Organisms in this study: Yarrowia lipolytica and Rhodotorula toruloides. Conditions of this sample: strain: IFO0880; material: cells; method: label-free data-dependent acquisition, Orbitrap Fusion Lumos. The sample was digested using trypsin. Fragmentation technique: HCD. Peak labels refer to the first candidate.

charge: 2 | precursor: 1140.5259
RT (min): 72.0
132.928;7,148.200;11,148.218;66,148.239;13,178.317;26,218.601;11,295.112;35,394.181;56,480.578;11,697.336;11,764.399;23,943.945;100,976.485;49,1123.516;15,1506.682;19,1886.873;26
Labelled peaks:
764.399,y7
976.485,y9 +PD
1886.873,y18
943.945,y18++
295.112,b2 +M(ox)F
394.181,b3 +V
ID: M(ox)FVPLGLGDDQDPDGPQTAYK - toss-up